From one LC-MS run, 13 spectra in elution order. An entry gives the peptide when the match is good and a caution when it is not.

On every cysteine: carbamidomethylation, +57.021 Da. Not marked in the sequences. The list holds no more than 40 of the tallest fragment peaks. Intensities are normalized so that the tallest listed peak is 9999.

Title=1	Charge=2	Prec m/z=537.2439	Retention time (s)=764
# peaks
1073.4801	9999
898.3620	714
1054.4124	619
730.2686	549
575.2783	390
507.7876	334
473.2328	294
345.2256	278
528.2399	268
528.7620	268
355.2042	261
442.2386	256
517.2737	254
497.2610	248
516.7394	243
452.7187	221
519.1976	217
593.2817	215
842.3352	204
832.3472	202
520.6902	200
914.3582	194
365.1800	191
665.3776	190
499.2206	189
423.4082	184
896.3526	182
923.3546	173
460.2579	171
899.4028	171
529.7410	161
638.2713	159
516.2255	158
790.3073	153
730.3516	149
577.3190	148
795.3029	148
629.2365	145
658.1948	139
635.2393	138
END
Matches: {"VY[Phospho]RDDIGR": "90%"}
Precursor error: +2.8 ppm
Matched intensity: 60%
Cleavages seen: 4 of 7
Protein match: AP-2 complex subunit mu (AP2M1, Q96CW1)
Organism: Homo sapiens
Peak identities: y3+ = 345.2256, y4+ = 460.2579, y5+ = 575.2783, b6+ = 842.3352, y4-H2O+ = 442.2386, parent-H2O++ = 528.2399, parent+ = 1073.4801

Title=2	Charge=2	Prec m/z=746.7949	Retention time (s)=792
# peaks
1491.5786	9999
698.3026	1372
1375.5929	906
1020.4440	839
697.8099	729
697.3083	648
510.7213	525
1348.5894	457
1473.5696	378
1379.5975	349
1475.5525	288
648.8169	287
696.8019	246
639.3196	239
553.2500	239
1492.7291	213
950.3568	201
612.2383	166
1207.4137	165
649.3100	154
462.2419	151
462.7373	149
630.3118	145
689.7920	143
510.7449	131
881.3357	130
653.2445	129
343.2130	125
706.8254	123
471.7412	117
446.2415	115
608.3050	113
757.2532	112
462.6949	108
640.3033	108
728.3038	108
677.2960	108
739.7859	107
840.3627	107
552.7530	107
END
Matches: {"RES[Phospho]EALDS[Phospho]PNSK": "70%", "RES[Phospho]EALDSPNS[Phospho]K": "15%"}
The doubt is over which residue is modified.
Protein match: Ataxin-1-like (ATXN1L, P0C7T5)
Organism: Homo sapiens
Peak identities for the first candidate: y5+ = 612.2383, y7+ = 840.3627, y10+ = 1207.4137, b7+ = 881.3357, b8-H3PO4+ = 950.3568, parent-H3PO4++ = 697.8099

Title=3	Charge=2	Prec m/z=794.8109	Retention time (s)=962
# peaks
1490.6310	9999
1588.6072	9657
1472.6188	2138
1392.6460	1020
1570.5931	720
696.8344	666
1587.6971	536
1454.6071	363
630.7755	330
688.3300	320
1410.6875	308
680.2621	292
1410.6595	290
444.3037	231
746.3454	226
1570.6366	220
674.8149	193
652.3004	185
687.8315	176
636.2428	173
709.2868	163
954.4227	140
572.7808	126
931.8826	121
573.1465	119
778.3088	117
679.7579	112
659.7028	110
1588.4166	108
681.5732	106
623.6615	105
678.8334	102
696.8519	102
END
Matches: {"TESGY[Phospho]GSESS[Phospho]LRR": "25%", "TESGY[Phospho]GSES[Phospho]SLRR": "20%", "TESGY[Phospho]GS[Phospho]ESSLRR": "15%", "TESGYGSES[Phospho]S[Phospho]LRR": "10%"}
The doubt is over which residue is modified.
Peak identities for the first candidate: y3+ = 444.3037, y10++ = 636.2428, y11++ = 679.7579, y8-NH3+ = 954.4227, y11-H3PO4++ = 630.7755, parent+ = 1588.6072

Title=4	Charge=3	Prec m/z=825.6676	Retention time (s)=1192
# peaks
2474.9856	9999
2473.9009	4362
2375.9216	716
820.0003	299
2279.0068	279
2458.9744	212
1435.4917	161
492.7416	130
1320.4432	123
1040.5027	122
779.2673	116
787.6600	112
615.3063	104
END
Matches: {"RTEARS[Phospho]S[Phospho]DEENGPPSSPDLDR": "25%", "RT[Phospho]EARSS[Phospho]DEENGPPSSPDLDR": "15%", "RT[Phospho]EARS[Phospho]SDEENGPPSSPDLDR": "15%"}
The doubt is over which residue is modified.
Peak identities for the first candidate: y5+ = 615.3063, y10+ = 1040.5027, b11+ = 1435.4917, parent-NH3+++ = 820.0003, parent+ = 2474.9856

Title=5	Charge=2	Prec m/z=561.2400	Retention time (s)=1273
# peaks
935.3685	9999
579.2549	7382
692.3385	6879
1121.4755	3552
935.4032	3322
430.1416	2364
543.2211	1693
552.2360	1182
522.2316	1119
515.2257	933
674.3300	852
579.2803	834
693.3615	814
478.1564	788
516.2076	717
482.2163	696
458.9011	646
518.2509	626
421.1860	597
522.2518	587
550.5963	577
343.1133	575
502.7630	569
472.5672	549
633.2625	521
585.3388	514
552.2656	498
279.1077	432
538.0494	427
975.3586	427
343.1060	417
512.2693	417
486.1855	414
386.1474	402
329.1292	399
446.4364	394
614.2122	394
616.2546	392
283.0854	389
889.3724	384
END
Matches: {"SVY[Phospho]LGTGCGK": "99%"}
Precursor error: +2.7 ppm
Matched intensity: 68%
Cleavages seen: 6 of 9
Protein match: CDKN2A-interacting protein (CDKN2AIP, Q9NXV6)
Organism: Homo sapiens
Peak identities: y4+ = 421.1860, y5+ = 522.2316, y6+ = 579.2549, y7+ = 692.3385, y8+ = 935.3685, b3+ = 430.1416, b4+ = 543.2211, b9+ = 975.3586, y7-H2O+ = 674.3300, a4+ = 515.2257, parent-H2O++ = 552.2360, parent+ = 1121.4755, internal VY[Phospho] = 343.1060

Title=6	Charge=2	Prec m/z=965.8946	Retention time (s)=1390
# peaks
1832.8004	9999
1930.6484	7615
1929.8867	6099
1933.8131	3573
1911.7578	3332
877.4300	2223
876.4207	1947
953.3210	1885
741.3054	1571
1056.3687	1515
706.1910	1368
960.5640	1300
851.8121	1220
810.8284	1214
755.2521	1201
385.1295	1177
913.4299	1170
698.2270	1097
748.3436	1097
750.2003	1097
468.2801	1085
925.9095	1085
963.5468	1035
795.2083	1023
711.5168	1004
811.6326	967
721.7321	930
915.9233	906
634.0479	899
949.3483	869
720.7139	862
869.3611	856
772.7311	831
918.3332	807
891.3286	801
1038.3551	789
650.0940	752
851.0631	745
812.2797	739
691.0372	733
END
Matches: {"HCSTYQPT[Phospho]PPLS[Phospho]PASK": "20%", "HCSTY[Phospho]QPTPPLS[Phospho]PASK": "15%", "HCSTYQPT[Phospho]PPLSPAS[Phospho]K": "15%", "HCSTY[Phospho]QPTPPLSPAS[Phospho]K": "5%"}
The doubt is over which residue is modified.
Peak identities for the first candidate: y8+ = 876.4207, b3+ = 385.1295, b8-NH3+ = 1038.3551

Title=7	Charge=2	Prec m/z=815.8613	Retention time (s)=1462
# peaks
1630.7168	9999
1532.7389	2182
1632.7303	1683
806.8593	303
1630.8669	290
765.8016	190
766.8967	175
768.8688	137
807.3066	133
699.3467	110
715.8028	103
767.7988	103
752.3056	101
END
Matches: {"TVLGSRELCDS[Phospho]EGK": "35%", "TVLGS[Phospho]RELCDSEGK": "25%"}
The doubt is over which residue is modified.
Peak identities for the first candidate: y12++ = 715.8028, parent-H2O++ = 806.8593, parent+ = 1630.7168

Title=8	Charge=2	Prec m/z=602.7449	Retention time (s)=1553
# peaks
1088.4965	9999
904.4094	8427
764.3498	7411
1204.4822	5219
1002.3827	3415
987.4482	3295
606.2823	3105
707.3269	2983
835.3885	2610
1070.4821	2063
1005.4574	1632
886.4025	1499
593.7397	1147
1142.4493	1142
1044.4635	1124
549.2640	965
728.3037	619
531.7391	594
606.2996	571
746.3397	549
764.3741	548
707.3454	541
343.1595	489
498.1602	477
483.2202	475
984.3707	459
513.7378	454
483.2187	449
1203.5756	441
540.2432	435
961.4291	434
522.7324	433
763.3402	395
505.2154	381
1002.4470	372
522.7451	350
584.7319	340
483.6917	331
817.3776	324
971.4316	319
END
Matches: {"TTS[Phospho]AGTGGMWR": "99%"}
Precursor error: +0.7 ppm
Matched intensity: 59%
Cleavages seen: 6 of 10
Protein match: Protein transport protein Sec61 subunit beta (SEC61B, P60468)
Organism: Homo sapiens
Peak identities: y4+ = 549.2640, y5+ = 606.2823, y6+ = 707.3269, y7+ = 764.3498, y8+ = 835.3885, y9+ = 1002.3827, b5+ = 498.1602, y7-H2O+ = 746.3397, y8-H2O+ = 817.3776, y9-H3PO4+ = 904.4094, y9-H2O+ = 984.3707, y10-H3PO4+ = 1005.4574, b4-H3PO4+ = 343.1595, parent-H2O++ = 593.7397, parent+ = 1204.4822

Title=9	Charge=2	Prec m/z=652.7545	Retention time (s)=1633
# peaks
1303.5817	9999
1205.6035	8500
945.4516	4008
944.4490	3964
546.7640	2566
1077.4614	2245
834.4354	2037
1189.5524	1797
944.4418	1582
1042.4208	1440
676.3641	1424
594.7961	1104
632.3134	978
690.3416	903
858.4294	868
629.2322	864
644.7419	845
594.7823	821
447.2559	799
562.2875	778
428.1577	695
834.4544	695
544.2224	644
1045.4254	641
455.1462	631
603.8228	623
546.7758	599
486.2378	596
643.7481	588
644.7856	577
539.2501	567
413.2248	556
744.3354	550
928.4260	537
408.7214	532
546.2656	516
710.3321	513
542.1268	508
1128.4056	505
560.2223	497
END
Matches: {"WDY[Phospho]QPDICK": "60%"}
Peak identities: y5+ = 632.3134, parent-H2O++ = 643.7481

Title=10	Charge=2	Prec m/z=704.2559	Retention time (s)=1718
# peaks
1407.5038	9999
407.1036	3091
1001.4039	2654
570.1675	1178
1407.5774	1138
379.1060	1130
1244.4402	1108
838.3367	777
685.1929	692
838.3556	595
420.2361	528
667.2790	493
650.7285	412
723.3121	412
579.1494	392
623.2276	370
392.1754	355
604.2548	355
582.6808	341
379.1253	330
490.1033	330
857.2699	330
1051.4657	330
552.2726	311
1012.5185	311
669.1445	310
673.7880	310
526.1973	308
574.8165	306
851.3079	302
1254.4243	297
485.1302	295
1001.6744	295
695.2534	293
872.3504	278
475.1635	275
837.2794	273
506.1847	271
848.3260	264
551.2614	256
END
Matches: {"YY[Phospho]YDGDMICK": "95%"}
Precursor error: +3.4 ppm
Matched intensity: 68%
Cleavages seen: 5 of 9
Protein match: GA-binding protein alpha chain (GABPA, Q06546)
Organism: Homo sapiens
Peak identities: y4+ = 551.2614, y6+ = 723.3121, y7+ = 838.3367, y8+ = 1001.4039, y9+ = 1244.4402, b2+ = 407.1036, b3+ = 570.1675, b4+ = 685.1929, a2+ = 379.1060, parent-H2O++ = 695.2534, parent+ = 1407.5038, internal Y[Phospho]YDG = 579.1494

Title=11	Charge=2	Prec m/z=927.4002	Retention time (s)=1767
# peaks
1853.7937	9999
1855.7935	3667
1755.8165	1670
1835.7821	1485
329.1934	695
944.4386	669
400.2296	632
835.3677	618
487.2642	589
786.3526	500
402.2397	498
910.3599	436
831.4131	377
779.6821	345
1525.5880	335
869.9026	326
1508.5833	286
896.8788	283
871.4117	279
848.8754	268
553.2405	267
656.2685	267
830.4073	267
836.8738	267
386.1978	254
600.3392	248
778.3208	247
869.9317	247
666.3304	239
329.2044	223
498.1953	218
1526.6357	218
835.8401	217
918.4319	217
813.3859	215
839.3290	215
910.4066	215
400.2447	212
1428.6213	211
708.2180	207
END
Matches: {"ALDSNS[Phospho]LENDDLSAPGR": "70%", "ALDS[Phospho]NSLENDDLSAPGR": "20%"}
The doubt is over which residue is modified.
Protein match: Leucine-rich repeat flightless-interacting protein 1 (LRRFIP1, Q32MZ4)
Organism: Homo sapiens
Peak identities for the first candidate: y3+ = 329.1934, y4+ = 400.2296, y5+ = 487.2642, y6+ = 600.3392, y8+ = 830.4073, y9+ = 944.4386, b8+ = 910.3599, b14+ = 1525.5880, y8-NH3+ = 813.3859, y15-H3PO4++ = 786.3526, b14-NH3+ = 1508.5833, parent+ = 1853.7937

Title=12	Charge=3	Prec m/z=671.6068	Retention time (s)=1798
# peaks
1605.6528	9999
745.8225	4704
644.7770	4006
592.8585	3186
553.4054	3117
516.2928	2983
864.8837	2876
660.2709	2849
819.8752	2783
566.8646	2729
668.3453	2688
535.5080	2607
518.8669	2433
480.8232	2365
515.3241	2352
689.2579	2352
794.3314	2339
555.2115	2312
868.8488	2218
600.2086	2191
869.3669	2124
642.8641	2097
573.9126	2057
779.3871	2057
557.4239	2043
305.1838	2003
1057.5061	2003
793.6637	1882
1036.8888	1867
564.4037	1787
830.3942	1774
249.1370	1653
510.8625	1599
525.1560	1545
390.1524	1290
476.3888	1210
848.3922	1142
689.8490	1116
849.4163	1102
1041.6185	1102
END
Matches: {"EFMDTTGERS[Phospho]PS[Phospho]PLTGK": "85%"}
Precursor error: -0.7 ppm
Matched intensity: 36%
Cleavages seen: 7 of 16
Protein match: Signal-induced proliferation-associated 1-like protein 2 (SIPA1L2, Q9P2F8)
Organism: Homo sapiens
Peak identities: y3+ = 305.1838, y5+ = 515.3241, y7+ = 779.3871, y11++ = 644.7770, y13++ = 745.8225, y14+ = 1605.6528, y15++ = 868.8488, y8-H3PO4+ = 848.3922, y14-H2O++ = 794.3314, y15-H3PO4++ = 819.8752, b3-H2O+ = 390.1524

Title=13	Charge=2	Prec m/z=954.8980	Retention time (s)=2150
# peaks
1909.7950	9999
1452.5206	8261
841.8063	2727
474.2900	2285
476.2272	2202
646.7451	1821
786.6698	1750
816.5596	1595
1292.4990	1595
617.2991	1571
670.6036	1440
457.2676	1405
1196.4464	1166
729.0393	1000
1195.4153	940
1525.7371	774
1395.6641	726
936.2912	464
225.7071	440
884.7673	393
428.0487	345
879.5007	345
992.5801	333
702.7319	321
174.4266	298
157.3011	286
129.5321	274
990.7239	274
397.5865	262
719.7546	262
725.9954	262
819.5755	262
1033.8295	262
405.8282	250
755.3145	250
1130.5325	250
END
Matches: {"LLTECPPMMDTEY[Phospho]TK": "55%"}
Peak identities: y10+ = 1292.4990, y10++ = 646.7451, y11+ = 1452.5206, y13++ = 841.8063, b4+ = 457.2676, b5+ = 617.2991

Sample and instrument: Material from Homo sapiens was analysed. Conditions of this sample: strain: HEK293T; material: cell lysate; extract: TiO2 phosphopeptide enrichment. Protease: trypsin.